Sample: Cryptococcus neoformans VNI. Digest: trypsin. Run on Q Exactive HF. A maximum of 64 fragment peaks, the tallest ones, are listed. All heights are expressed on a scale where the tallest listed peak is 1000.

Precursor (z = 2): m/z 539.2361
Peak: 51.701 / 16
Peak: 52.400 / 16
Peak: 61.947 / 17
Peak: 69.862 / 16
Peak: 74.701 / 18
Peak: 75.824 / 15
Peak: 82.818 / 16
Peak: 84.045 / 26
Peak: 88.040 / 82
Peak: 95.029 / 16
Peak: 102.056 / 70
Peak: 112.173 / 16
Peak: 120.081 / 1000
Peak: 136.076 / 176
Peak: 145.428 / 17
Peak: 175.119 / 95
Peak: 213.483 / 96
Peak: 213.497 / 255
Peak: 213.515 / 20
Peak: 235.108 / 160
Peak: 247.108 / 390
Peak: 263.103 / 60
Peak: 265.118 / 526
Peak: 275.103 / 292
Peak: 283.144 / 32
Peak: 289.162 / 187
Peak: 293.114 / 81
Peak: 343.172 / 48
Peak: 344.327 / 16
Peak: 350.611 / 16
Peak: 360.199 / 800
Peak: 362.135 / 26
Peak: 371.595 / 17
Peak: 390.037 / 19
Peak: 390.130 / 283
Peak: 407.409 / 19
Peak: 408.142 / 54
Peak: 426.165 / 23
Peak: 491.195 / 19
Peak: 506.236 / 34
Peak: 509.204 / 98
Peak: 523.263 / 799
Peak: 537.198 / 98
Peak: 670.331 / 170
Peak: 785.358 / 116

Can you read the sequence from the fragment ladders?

For the precursor at m/z 539.2361 in charge state 2+, the neutral mass is 1076.458 Da.

y ions: C-terminus first, starting mass water plus a proton (19.018):
y1 175.119: +156.101 = R
y2 289.162: +114.043 = N
y3 360.199: +71.037 = A
y4 523.263: +163.064 = Y
y5 670.331: +147.068 = F
y6 785.358: +115.027 = D
Gap from the last y ion to MH+: 292.11 = possibly E + Y (order not shown)

Beginning at a proton (1.007), read the b ions from the N-terminus:
b2 293.114: +292.107 = possibly E + Y (order not shown)
b3 408.142: +115.028 = D

Sequence with mass gaps: [292.107 Da]DFYANR.

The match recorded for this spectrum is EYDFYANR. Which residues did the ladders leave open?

292.107 = EY (calculated 292.106)
Its calculated mass is 1076.456 Da, and the precursor gives 1076.458.

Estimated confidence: 0.99
Identified fragments: {"175.119": "y1", "289.162": "y2", "360.199": "y3", "523.263": "y4", "670.331": "y5", "785.358": "y6", "293.114": "b2", "408.142": "b3", "343.172": "y3-NH3", "506.236": "y4-NH3", "275.103": "b2-H2O", "390.130": "b3-H2O", "537.198": "b4-H2O", "102.056": "a1", "265.118": "a2", "235.108": "int(YA)", "263.103": "int(DF)", "426.165": "int(YDF)", "84.045": "E-H2O immonium", "88.040": "D immonium", "120.081": "F immonium", "136.076": "Y immonium"}